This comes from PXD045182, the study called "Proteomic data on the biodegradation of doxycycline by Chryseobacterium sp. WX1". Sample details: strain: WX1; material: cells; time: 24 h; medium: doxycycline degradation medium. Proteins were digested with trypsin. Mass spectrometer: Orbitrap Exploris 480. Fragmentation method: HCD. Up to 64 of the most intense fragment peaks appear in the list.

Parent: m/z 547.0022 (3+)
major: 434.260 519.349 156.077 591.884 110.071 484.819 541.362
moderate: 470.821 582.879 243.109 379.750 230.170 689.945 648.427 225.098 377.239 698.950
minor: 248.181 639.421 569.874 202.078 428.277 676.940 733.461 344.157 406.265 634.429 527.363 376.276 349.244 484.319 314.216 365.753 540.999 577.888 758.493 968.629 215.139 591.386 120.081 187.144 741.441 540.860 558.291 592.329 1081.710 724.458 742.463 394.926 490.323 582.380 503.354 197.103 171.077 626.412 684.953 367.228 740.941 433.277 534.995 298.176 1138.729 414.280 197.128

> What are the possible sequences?
(tmt)-GK(tmt)NPIITLTSH [high, 99%]

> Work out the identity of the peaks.
110.071 = imm(H); 156.077 = y1; 187.144 = int(IT-CO); 197.128 = int(IT-H2O); 215.139 = int(IT); 225.098 = y2-H2O; 230.170 = cleaved tag; 243.109 = y2; 314.216 = b2-NH3++; 344.157 = y3; 379.750 = b3++; 428.277 = b4++; 484.819 = b5++; 540.999 = parent-H2O+++; 541.362 = b6++; 558.291 = y5; 582.879 = b7-H2O++; 591.884 = b7++; 639.421 = b8-H2O++; 648.427 = b8++; 689.945 = b9-H2O++; 698.950 = b9++; 733.461 = b10-H2O++; 742.463 = b10++; 758.493 = b3; 968.629 = b5; 1081.710 = b6

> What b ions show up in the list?
b3, b4, b5, b6, b7, b8, b9 and b10.

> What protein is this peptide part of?
Large ribosomal subunit protein uL6 (rplF, A0A1Z3W7M0, Chryseobacterium indologenes), residues 130 to 140 (other genes whose proteins hold it: 1).